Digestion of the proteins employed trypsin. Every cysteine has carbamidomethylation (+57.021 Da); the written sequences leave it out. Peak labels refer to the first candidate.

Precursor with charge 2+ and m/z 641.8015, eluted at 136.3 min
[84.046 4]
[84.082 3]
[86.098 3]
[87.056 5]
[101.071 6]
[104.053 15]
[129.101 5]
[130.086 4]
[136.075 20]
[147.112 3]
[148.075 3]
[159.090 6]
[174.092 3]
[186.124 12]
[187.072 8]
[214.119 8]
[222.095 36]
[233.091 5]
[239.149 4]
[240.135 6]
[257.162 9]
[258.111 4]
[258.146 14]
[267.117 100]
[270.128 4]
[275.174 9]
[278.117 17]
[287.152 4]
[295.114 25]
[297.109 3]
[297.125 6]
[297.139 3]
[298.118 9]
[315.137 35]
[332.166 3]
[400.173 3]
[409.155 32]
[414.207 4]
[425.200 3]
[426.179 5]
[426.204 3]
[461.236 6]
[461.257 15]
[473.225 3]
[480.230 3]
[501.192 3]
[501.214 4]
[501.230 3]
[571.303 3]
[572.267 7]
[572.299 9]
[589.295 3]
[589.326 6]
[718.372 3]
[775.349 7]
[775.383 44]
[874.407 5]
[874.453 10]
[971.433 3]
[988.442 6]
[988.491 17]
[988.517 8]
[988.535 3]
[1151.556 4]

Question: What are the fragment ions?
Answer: y1 147.112 | y2 275.174 | y3 461.257 | y4 589.326 | y5 718.372 | y6 775.383 | y7 874.453 | y8 988.491 | y9 1151.556 | b2 295.114 | b3 409.155 | y1-H2O 129.101 | y1-NH3 130.086 | y2-H2O 257.162 | y2-NH3 258.146 | y4-H2O 571.303 | y4-NH3 572.299 | a2 267.117 | internal NV-CO 186.124 | internal GE 187.072 | internal NV 214.119 | internal EQ 258.111 | internal YN 278.117 | internal GEQ-H2O 297.125 | internal GEQ 315.137 | internal VGEQ 414.207 | internal GEQW 501.214 | immonium E-H2O 84.046 | immonium K-NH3 84.082 | immonium N 87.056 | immonium Q 101.071 | immonium M 104.053 | immonium Y 136.075 | immonium W 159.090

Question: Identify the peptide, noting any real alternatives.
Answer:
* MYNVGEQWQK, firm

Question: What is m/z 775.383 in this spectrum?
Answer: Peak at m/z 775.383, assigned y6: the last 6 residues (GEQWQK), charge 1+.

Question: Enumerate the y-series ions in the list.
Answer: y1, y2, y3, y4, y5, y6, y7, y8 and y9.

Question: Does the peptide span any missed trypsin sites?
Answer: None.

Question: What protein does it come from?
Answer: Fibronectin (fn1, Q91740), residues 2396 to 2405; it is shared, with other genes numbering 3.